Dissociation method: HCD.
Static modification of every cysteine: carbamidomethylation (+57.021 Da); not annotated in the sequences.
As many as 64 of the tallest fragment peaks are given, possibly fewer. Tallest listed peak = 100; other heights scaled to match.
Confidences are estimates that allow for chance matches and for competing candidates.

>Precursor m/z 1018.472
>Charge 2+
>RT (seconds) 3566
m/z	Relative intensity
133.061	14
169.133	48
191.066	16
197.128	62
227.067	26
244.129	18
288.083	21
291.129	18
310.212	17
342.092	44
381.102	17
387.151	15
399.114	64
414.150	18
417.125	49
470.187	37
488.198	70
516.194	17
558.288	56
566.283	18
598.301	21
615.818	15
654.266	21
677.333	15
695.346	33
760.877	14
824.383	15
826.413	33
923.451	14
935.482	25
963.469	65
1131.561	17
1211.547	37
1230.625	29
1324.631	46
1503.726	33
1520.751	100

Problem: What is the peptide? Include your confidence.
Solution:
1) EDDGVPVICQVEHPAVTGN [0.99]

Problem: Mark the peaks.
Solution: y1 at 133.061, y3 at 291.129, y6 at 558.288, y7 at 695.346, y8 at 824.383, y9 at 923.451, y11 at 1211.547, y12 at 1324.631, y14 at 1520.751, y14 2+ at 760.877, b4 at 417.125, b5 at 516.194, y7-H2O at 677.333, y14-NH3 at 1503.726, b2-H2O at 227.067, b3-H2O at 342.092, b4-H2O at 399.114, a5 at 488.198, int(VP-CO) at 169.133, int(VP) at 197.128, int(DDG) at 288.083, int(PVI) at 310.212, int(DDGV) at 387.151, int(PVICQ) at 598.301